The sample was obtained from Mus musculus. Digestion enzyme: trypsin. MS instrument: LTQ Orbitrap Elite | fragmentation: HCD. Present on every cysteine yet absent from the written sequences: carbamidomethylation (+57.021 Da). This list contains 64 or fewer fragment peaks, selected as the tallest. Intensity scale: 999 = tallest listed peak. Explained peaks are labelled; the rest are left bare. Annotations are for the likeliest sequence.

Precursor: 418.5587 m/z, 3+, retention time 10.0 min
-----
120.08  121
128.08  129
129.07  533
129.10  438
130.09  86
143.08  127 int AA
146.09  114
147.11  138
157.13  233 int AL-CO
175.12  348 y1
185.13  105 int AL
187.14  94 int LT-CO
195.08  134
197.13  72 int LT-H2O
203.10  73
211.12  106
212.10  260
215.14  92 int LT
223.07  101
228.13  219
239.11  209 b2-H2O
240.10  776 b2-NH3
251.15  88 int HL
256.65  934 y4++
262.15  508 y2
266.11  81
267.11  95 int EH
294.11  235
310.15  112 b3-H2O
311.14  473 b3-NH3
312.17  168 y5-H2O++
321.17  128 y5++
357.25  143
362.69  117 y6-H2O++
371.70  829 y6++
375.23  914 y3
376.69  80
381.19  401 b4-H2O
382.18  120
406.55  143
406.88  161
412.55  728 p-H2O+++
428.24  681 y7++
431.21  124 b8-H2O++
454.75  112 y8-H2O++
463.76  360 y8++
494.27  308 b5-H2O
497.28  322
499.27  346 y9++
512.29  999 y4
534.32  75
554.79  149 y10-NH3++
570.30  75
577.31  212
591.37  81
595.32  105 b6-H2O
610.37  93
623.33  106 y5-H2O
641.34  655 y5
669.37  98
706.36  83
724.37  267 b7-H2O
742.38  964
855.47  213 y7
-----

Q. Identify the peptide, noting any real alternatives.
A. QQAALTEHLSR
Match confidence: secure, 99%
Not ruled out: -

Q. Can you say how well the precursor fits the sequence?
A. The error is +1.5 ppm relative to the theoretical m/z of 418.5581.

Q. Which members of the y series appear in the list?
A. y1, y2, y3, y4, y5, y6, y7, y8 and y9.